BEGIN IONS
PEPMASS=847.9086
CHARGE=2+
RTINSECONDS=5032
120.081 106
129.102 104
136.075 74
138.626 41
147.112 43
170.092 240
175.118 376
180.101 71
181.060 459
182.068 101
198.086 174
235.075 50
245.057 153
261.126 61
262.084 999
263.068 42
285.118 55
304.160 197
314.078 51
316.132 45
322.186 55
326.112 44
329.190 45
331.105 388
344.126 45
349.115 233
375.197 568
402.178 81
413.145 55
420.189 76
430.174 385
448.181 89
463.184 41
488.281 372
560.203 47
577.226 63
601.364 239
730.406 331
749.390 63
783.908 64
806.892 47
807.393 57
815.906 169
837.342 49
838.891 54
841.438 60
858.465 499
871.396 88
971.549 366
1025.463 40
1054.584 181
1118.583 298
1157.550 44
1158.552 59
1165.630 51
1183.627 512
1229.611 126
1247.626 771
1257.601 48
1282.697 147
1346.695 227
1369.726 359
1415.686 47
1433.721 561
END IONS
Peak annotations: 262.084 = b2; 1247.626 = y10; 375.197 = y3; 1433.721 = y12; 1183.627 = y10-CH4SO; 858.465 = y7; 331.105 = b3-H2O; 430.174 = b4-H2O; 175.118 = y1; 488.281 = y4; 971.549 = y8; 1369.726 = y12-CH4SO; 730.406 = y6; 1118.583 = y9; 601.364 = y5; 349.115 = b3; 1346.695 = y11; 304.160 = y2; 1054.584 = y9-CH4SO; 198.086 = b2-CH4SO; 815.906 = precursor-CH4SO++; 245.057 = b2-NH3; 1282.697 = y11-CH4SO; 1229.611 = y10-H2O; 448.181 = b4; 420.189 = a4; 577.226 = b5; 261.126 = int M[Oxidation]L; 841.438 = y7-NH3; 285.118 = b3-CH4SO; 838.891 = precursor-H2O++; 235.075 = int M[Oxidation]S; 837.342 = b7; 560.203 = b5-NH3; 463.184 = int M[Oxidation]SVE
Proposed sequence: NM[Oxidation]SVEM[Oxidation]LQELLAER
Match probability: 0.99
Could also be: none
Chemical formula: C69H119N19O26S2; Error: +0.7 ppm; Bond coverage: 12 of 13; Source protein: Peptidase C14 caspase domain-containing protein (AXG93_237s1000, A0A176VKF0); Protein's organism: Marchantia polymorpha; Measured neutral mass: 1693.803 Da; Order taken from the database: N1-M2

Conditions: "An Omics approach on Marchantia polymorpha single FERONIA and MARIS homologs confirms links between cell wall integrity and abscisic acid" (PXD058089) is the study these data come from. Sample: Marchantia polymorpha. Digest: trypsin. Fragmentation: HCD; instrument: Q Exactive Plus.